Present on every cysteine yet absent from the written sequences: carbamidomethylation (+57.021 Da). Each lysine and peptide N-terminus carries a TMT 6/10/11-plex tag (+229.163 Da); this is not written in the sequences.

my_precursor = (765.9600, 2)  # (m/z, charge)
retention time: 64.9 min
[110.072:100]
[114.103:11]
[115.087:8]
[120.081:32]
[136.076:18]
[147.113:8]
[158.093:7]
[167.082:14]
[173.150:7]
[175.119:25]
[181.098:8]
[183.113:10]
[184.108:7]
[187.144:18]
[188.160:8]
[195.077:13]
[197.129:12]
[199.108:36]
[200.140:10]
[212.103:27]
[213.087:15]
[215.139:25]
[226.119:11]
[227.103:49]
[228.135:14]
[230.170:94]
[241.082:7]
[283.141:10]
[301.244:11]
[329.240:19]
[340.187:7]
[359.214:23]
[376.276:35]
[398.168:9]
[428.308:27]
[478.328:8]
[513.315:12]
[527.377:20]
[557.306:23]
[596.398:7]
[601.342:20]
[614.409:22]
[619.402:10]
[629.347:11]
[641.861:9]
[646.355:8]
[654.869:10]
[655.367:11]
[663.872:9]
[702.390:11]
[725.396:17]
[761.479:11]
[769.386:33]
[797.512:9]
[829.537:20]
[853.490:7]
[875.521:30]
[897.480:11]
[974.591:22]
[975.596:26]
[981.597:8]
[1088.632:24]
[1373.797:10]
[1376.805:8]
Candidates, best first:
1. ELETPIGSVK (90%)
Modified residues: only the fixed ones
Formula: C63[13C]8H121N13[15N]2O21
Theoretical neutral mass: 1529.9071 Da
Precursor mass error: -1.0 ppm
Intensity explained: 18%
Cleavages seen: 5 of 9
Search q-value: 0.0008
Stretches of unproven order: L2-E3, P5-I6, G7-V9
Explained peaks:
* 376.28 = y1
* 619.40 = y4
* 829.54 = y6
* 359.21 = b1
* 601.34 = b3
* 702.39 = b4
* 230.17 = cleaved tag

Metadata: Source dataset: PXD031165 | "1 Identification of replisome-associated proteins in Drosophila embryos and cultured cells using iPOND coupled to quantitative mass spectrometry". Source organism: Drosophila melanogaster. Sample conditions: extract: iPOND streptavidin pull-down of EdU-labelled nascent chromatin; multiplexed conditions: EdU pulse and thymidine chase replicates. Digested with trypsin. Ion dissociation was performed by HCD.